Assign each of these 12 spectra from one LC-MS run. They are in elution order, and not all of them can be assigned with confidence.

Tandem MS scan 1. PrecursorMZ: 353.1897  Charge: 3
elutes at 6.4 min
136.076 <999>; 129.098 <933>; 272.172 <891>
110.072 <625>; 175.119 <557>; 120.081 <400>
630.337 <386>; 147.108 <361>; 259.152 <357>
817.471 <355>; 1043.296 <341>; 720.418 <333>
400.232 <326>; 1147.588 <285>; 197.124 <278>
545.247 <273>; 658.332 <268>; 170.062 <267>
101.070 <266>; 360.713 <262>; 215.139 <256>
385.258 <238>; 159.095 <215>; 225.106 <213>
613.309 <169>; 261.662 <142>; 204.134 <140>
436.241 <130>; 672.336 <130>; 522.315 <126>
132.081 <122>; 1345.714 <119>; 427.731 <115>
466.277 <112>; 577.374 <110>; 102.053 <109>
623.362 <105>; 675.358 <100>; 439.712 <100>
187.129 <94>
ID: WRDSLQPR
Match confidence: 85%
PTMs: none | Intensity explained: 28% | Observed mass: 1056.547 Da
Peak assignments:
272.172: y2
175.119: y1
630.337: a5
400.232: y3
545.247: b4
658.332: b5
101.070: immonium Q
436.241: y7^2
427.731: y7-17^2

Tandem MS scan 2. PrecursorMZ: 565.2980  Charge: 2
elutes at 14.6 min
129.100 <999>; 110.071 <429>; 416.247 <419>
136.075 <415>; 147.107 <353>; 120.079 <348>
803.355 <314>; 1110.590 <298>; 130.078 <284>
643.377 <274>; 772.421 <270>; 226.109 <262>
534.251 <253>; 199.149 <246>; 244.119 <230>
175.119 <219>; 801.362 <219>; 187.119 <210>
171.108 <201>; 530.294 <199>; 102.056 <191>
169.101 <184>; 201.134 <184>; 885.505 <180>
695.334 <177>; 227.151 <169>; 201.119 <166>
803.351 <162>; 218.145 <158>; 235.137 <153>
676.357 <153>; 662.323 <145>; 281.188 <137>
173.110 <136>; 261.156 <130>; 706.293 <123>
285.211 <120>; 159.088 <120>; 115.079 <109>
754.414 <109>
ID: QDLELNPTAK via the M+1 peak
Match confidence: 99%
PTMs: none | Intensity explained: 19% | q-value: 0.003 | Observed mass: 1128.581 Da (M+1 peak)
Peak assignments:
416.247: y4
643.377: y6
772.421: y7
530.294: y5
102.056: immonium E
885.505: y8
695.334: b6-18
754.414: y7-18

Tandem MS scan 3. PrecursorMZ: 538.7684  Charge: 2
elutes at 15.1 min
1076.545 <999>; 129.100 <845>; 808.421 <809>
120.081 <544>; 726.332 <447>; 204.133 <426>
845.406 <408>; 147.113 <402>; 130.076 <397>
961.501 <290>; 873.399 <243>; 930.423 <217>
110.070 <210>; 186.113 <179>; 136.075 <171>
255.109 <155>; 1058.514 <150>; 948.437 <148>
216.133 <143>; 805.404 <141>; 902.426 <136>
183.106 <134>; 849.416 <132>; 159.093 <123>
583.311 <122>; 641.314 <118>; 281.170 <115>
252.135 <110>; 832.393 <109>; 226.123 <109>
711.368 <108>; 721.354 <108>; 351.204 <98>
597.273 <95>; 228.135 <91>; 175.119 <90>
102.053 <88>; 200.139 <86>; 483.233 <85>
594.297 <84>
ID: DRPNWGFGK
Match confidence: 99%
PTMs: none | Intensity explained: 40% | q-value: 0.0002 | Observed mass: 1075.522 Da
Peak assignments:
120.081: immonium F
726.332: b6
204.133: y2
845.406: a7
147.113: y1
961.501: y8
873.399: b7
930.423: b8
255.109: b2-17
805.404: y7
902.426: a8
159.093: immonium W
351.204: y3
483.233: b4
594.297: y5

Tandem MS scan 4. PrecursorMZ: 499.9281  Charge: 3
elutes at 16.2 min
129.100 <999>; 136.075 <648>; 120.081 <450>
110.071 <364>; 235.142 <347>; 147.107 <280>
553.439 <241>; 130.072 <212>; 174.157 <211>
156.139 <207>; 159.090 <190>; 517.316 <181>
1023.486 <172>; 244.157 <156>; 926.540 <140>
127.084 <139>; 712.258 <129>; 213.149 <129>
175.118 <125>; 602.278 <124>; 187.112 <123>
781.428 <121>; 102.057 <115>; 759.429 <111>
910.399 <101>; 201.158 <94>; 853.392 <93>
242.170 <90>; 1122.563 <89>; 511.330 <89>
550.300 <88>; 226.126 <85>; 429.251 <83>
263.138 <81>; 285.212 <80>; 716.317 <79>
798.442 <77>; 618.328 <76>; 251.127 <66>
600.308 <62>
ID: YVIVIGHNPEDNK
Match confidence: 98%
PTMs: none | Intensity explained: 30% | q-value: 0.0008 | Observed mass: 1496.762 Da
Peak assignments:
136.075: immonium Y
110.071: immonium H
235.142: a2
1023.486: y9
602.278: y5
910.399: y8
853.392: y7
1122.563: y10
263.138: b2
716.317: y6
618.328: y11^2

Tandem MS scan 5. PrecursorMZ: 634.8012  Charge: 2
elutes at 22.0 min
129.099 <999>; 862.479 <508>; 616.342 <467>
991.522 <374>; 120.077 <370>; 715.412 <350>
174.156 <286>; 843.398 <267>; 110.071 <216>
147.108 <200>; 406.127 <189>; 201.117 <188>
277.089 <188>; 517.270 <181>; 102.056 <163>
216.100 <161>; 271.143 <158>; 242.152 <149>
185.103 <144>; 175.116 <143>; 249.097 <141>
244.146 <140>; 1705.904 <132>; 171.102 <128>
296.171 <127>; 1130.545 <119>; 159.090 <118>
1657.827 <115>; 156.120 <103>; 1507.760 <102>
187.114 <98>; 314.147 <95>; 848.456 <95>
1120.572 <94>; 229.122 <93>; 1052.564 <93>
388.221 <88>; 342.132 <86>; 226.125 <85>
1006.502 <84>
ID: M[Oxidation]EEFVVENVR via the M+1 peak
Match confidence: 99%
PTMs: oxidation on M1 | Intensity explained: 35% | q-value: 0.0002 | Observed mass: 1267.588 Da (M+1 peak)
Peak assignments:
862.479: y7
616.342: y5
991.522: y8
715.412: y6
406.127: b3
277.089: b2
517.270: y4
102.056: immonium E
175.116: y1
1120.572: y9
342.132: b3-64

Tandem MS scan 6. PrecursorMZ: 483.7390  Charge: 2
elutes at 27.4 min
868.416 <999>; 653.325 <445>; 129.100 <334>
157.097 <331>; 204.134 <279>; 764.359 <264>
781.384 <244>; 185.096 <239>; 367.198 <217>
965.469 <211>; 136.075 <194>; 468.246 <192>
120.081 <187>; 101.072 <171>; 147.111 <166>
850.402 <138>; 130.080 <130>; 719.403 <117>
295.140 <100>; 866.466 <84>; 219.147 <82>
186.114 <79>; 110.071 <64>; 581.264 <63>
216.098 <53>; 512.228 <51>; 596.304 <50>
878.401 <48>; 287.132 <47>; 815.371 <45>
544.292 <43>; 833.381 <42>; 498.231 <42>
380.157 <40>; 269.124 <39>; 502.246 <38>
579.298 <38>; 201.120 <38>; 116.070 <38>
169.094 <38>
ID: DRPETYGK via the M+1 peak
Match confidence: 98%
PTMs: none | Intensity explained: 23% | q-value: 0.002 | Observed mass: 965.463 Da (M+1 peak)
Peak assignments:
204.134: y2
367.198: y3
965.469: p
136.075: immonium Y
468.246: y4
147.111: y1
581.264: b5-18
498.231: b4

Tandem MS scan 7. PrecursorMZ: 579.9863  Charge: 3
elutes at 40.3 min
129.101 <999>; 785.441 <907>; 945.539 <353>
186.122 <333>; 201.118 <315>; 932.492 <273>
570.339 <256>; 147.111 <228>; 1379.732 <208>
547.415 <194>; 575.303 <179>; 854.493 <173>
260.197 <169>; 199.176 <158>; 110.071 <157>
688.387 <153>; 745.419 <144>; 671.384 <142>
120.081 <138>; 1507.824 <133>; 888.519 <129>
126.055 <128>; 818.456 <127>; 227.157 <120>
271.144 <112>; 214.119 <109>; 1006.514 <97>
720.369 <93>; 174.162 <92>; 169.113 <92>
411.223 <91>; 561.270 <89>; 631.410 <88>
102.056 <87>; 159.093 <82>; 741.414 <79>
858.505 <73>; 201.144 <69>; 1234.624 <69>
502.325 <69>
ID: DLKPEHQSWLIELK via the M+2 peak
Match confidence: 99%
PTMs: none | Intensity explained: 35% | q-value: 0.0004 | Observed mass: 1736.937 Da (M+2 peak)
Peak assignments:
129.101: y1-18
147.111: y1
1379.732: y11
260.197: y2
110.071: immonium H
745.419: y12-18^2
1507.824: y12
888.519: y7
720.369: b6
561.270: b9^2
102.056: immonium E
159.093: immonium W
1234.624: b10
502.325: y4

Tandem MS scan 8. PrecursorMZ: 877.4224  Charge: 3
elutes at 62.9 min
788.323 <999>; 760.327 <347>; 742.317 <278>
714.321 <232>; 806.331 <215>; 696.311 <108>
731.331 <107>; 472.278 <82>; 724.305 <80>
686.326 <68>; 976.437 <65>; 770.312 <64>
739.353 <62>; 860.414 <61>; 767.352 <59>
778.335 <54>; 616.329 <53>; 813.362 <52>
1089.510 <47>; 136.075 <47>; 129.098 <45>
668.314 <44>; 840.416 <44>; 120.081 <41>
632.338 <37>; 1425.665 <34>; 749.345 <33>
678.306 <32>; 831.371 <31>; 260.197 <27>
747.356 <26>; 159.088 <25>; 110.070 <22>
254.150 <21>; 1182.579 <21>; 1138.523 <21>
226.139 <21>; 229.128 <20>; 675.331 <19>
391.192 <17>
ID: ASLNEESLHDLSEILDNDAGISER via the M+3 peak
Match confidence: 90%
PTMs: none | Intensity explained: 10% | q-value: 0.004 | Observed mass: 2629.245 Da (M+3 peak)
Peak assignments:
731.331: b7
976.437: y9
1089.510: y10
632.338: y6
1425.665: b13
747.356: y7
110.070: immonium H
254.150: b3-18
391.192: y3

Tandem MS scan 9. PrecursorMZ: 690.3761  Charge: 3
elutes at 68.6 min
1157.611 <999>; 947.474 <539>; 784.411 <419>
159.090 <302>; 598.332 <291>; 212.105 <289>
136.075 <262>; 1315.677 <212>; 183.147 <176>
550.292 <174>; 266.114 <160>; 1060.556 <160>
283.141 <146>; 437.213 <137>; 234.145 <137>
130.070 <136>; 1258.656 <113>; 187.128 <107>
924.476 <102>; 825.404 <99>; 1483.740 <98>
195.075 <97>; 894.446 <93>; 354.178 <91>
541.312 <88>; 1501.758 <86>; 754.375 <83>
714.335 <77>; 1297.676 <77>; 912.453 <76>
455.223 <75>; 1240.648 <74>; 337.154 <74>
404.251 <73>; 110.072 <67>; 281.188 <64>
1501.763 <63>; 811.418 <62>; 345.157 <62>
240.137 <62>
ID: not identified
Observed mass: 2068.106 Da

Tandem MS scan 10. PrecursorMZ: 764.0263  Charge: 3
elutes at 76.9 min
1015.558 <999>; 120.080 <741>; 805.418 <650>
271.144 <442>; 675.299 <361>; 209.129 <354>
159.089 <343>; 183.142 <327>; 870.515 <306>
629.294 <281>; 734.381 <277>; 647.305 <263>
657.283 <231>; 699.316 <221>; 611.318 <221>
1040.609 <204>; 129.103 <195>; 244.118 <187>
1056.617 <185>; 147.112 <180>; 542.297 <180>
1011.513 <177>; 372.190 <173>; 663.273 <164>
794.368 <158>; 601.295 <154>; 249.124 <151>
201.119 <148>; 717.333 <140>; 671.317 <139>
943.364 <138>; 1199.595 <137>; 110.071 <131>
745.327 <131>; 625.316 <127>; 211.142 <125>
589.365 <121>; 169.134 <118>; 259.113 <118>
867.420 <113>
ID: EFGFSDEMIAM[Oxidation]PIASLSGGWK via the M+1 peak
Match confidence: 65%
Runners-up: EFGFSDEM[Oxidation]IAMPIASLSGGWK via the M+1 peak - 20%
Observed mass: 2289.057 Da (M+1 peak)
Peak assignments, taking the likeliest candidate:
1015.558: y10
120.080: immonium F
805.418: y8
159.089: immonium W
734.381: y7
129.103: y1-18
147.112: y1
249.124: a2
943.364: b8

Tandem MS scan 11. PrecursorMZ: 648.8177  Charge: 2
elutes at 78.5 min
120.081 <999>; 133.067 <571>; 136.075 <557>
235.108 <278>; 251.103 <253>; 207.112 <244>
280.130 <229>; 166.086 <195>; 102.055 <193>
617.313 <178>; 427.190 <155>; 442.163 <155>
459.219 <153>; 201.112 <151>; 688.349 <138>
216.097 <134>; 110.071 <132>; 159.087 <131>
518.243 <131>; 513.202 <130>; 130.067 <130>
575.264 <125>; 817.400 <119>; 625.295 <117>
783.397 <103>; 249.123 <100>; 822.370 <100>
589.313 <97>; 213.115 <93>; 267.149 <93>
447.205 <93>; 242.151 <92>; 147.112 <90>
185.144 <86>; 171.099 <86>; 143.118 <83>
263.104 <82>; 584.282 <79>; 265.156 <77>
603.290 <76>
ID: WIM[Oxidation]AVAESQVF
Match confidence: 90%
Runners-up: W[Oxidation]IMAVAESQVF - 10%
PTMs: oxidation on M3 | Intensity explained: 33% | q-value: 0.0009 | Observed mass: 1295.621 Da
Peak assignments, taking the likeliest candidate:
120.081: immonium F
166.086: y1
102.055: immonium E
617.313: b5
688.349: b6
518.243: b4
817.400: b7
589.313: a5
447.205: b3
242.151: AVA internal
265.156: y2

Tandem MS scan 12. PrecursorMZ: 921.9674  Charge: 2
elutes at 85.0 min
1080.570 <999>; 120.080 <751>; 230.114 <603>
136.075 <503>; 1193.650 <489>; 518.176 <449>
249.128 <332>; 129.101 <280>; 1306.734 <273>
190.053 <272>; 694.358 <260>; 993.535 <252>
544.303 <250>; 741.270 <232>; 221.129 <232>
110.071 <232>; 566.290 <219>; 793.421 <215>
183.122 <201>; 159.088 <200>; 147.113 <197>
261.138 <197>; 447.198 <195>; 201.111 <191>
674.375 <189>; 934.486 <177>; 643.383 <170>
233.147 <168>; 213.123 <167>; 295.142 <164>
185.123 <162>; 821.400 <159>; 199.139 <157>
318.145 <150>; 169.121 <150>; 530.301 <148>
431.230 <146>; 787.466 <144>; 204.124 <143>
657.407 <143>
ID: EAGMM[Oxidation]LISSLVQNFTGK via the M+1 peak
Match confidence: 75%
Runners-up: EAGM[Oxidation]MLISSLVQNFTGK via the M+1 peak - 20%
Observed mass: 1841.920 Da (M+1 peak)
Peak assignments, taking the likeliest candidate:
1080.570: y10
120.080: immonium F
230.114: a3
1193.650: y11
518.176: b5-18
129.101: y1-18
1306.734: y12
993.535: y9
566.290: y5
793.421: y7
147.113: y1

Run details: The digestion used trypsin.